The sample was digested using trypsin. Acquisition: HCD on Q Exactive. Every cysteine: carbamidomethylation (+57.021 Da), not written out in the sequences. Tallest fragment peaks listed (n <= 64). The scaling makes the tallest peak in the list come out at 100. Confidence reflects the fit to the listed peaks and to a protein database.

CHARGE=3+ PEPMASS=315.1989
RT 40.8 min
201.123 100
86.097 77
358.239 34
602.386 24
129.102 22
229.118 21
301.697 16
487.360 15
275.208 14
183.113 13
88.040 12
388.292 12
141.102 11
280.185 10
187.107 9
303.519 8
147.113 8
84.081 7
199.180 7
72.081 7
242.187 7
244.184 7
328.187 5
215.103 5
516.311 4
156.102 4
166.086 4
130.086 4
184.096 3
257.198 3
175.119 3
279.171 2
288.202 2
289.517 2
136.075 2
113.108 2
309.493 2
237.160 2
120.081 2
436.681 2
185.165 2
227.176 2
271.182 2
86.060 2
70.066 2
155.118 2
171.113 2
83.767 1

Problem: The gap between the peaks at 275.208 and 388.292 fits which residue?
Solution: A difference of 113.084 is observed; it matches leucine or isoleucine (L/I), residue mass 113.084.

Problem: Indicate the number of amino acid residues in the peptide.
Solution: The peptide has 8 residues.

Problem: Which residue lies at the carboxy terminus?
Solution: That is lysine (K).

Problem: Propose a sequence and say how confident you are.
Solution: DLLDVIKK
Confidence in the match: near certain

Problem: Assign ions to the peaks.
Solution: 72.08: Imm-V | 84.08: Imm-K-NH3 | 86.10: Imm-L/I | 88.04: a1 | 129.10: y1-H2O | 130.09: y1-NH3 | 147.11: y1 | 187.11: int DV-CO | 199.18: int LL-CO | 201.12: a2 | 215.10: int DV | 227.18: int LL | 229.12: b2 | 242.19: int IK | 244.18: y4(2+) | 257.20: y2-H2O | 275.21: y2 | 301.70: y5(2+) | 328.19: int LDV | 358.24: y6(2+) | 388.29: y3 | 487.36: y4 | 602.39: y5

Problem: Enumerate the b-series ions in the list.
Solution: b2.